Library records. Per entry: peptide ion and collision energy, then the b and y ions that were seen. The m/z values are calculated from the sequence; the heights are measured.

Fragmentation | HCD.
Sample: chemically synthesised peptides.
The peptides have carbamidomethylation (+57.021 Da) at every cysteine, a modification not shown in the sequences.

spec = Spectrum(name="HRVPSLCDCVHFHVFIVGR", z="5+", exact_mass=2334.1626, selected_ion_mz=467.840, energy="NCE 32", peak_list=[(147.587, 1, "b2++"), (175.119, 25, "y1"), (232.140, 28, "y2"), (289.164, 11, "b5++"), (294.167, 9, "b2"), (331.209, 100, "y3"), (345.706, 8, "b6++"), (393.236, 6, "b3"), (414.248, 1, "y7++"), (425.721, 9, "b7++"), (444.293, 86, "y4"), (454.545, 16, "b11+++"), (483.235, 18, "b8++"), (503.568, 6, "b12+++"), (549.254, 50, "b13+++"), (556.312, 5, "y9++"), (563.250, 14, "b9++"), (577.320, 6, "b5"), (582.277, 6, "b14+++"), (591.361, 51, "y5"), (612.784, 9, "b10++"), (681.314, 48, "b11++"), (690.430, 14, "y6"), (743.375, 2, "y12++"), (754.848, 37, "b12++"), (823.390, 36, "y13++"), (827.489, 9, "y7"), (872.912, 5, "b14++"), (965.462, 7, "b8"), (974.557, 2, "y8"), (1224.561, 8, "b10")])

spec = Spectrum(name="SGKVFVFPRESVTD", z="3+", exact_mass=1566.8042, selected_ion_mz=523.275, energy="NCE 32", peak_list=[(134.045, 100, "y1"), (145.061, 2, "b2"), (235.092, 85, "y2"), (273.156, 36, "b3"), (372.224, 69, "b4"), (509.795, 2, "b9++"), (519.293, 34, "b5"), (574.317, 7, "b10++"), (617.833, 53, "b11++"), (618.361, 59, "b6"), (667.367, 23, "b12++"), (706.337, 1, "y6"), (717.891, 5, "b13++"), (765.429, 6, "b7"), (803.389, 28, "y7"), (950.458, 3, "y8"), (1234.658, 4, "b11"), (1333.726, 1, "b12")])

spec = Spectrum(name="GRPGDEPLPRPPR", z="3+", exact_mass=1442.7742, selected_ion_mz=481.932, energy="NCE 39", peak_list=[(175.119, 14, "y1"), (214.130, 22, "b2"), (272.172, 2, "y2"), (306.640, 8, "b6++"), (311.693, 14, "y5++"), (355.167, 11, "b7++"), (368.235, 2, "y6++"), (369.224, 26, "y3"), (416.761, 100, "y7++"), (481.283, 43, "y8++"), (483.231, 63, "b5"), (538.286, 4, "b10++"), (538.796, 6, "y9++"), (567.307, 20, "y10++"), (612.274, 70, "b6"), (615.833, 49, "y11++"), (622.378, 12, "y5"), (709.326, 2, "b7"), (735.462, 1, "y6"), (822.410, 4, "b8"), (832.515, 2, "y7")])

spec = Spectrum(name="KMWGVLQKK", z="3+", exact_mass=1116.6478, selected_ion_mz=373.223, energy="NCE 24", peak_list=[(147.113, 19, "y1"), (258.679, 43, "y4++"), (260.143, 3, "b2"), (275.208, 22, "y2"), (308.213, 5, "y5++"), (336.724, 5, "y6++"), (403.266, 41, "y3"), (429.763, 35, "y7++"), (446.222, 3, "b3"), (486.278, 3, "b8++"), (495.284, 73, "y8++"), (503.243, 65, "b4"), (516.350, 100, "y4"), (602.312, 54, "b5"), (615.419, 5, "y5"), (672.440, 30, "y6"), (858.520, 11, "y7")])

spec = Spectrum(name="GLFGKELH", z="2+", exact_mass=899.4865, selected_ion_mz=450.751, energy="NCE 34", peak_list=[(156.077, 100, "y1"), (171.113, 22, "b2"), (263.653, 3, "y4++"), (269.161, 45, "y2"), (292.164, 12, "y5++"), (318.181, 4, "b3"), (365.698, 70, "y6++"), (398.203, 20, "y3"), (422.240, 7, "y7++"), (503.298, 3, "b5"), (526.298, 18, "y4"), (583.320, 88, "y5"), (632.340, 9, "b6"), (730.388, 62, "y6"), (745.424, 5, "b7")])

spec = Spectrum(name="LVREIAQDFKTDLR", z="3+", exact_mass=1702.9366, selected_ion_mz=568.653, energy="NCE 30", peak_list=[(175.119, 6, "y1"), (213.160, 2, "b2"), (288.203, 100, "y2"), (306.197, 1, "b5++"), (316.690, 8, "y5++"), (341.716, 1, "b6++"), (369.261, 2, "b3"), (390.224, 33, "y6++"), (403.230, 4, "y3"), (405.745, 2, "b7++"), (447.738, 3, "y7++"), (463.259, 5, "b8++"), (498.303, 3, "b4"), (504.278, 32, "y4"), (511.767, 2, "y8++"), (547.285, 2, "y9++"), (611.388, 8, "b5"), (632.373, 17, "y5"), (651.364, 3, "b11++"), (682.425, 13, "b6"), (708.878, 54, "b12++"), (746.399, 1, "y12++"), (779.441, 6, "y6"), (810.483, 6, "b7"), (894.468, 7, "y7"), (925.510, 35, "b8"), (1022.527, 1, "y8"), (1072.579, 9, "b9")])